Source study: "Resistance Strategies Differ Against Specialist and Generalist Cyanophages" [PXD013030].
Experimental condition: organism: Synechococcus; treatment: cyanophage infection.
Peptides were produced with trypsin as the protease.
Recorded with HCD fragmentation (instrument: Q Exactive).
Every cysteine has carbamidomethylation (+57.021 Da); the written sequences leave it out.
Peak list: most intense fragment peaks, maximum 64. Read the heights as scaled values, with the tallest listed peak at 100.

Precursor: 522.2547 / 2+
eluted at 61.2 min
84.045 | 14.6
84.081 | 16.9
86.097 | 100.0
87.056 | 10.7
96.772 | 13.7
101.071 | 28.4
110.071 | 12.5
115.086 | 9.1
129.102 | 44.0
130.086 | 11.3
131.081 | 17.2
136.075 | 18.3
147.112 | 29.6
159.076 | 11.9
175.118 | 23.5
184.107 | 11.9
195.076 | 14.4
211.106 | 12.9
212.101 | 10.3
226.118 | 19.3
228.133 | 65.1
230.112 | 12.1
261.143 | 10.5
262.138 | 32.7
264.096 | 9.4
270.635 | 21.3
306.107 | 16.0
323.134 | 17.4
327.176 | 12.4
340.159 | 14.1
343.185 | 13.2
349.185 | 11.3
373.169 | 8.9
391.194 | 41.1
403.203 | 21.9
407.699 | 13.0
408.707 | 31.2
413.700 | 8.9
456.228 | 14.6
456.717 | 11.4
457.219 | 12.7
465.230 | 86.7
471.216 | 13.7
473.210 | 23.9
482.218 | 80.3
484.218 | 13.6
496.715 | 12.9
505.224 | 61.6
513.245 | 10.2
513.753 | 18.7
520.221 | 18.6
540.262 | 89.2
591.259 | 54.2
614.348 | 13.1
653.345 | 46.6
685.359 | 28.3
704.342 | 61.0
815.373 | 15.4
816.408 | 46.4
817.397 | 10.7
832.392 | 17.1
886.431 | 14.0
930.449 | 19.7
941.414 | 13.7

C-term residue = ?
The residue is lysine (K).

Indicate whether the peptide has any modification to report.
No, none.

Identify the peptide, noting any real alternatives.
NPQLAEEDK (0.99)

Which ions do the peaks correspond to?
86.097: immonium L/I, 465.230: y8++, 704.342: y6, 591.259: y5, 129.102: y1-H2O, 262.138: y2, 147.112: y1, 101.071: immonium Q, 520.221: y4, 323.134: b3-NH3, 832.392: y7, 84.081: immonium K-NH3, 815.373: y7-NH3, 84.045: immonium E-H2O, 456.228: y8-H2O++, 195.076: b2-NH3, 340.159: b3, 407.699: y7-H2O++, 457.219: y8-NH3++ isotope, 184.107: a2, 456.717: y8-NH3++, 130.086: y1-NH3, 87.056: a1, 212.101: b2, 513.245: precursor-H2O++, 373.169: y3-H2O
Looks chimeric with: INYIHNNR, charge 2, m/z 522.27; its peaks: 175.118: y1, 228.133: b2, 391.194: b3, 403.203: y3, 540.262: y4, 653.345: y5, 816.408: y6, 930.449: y7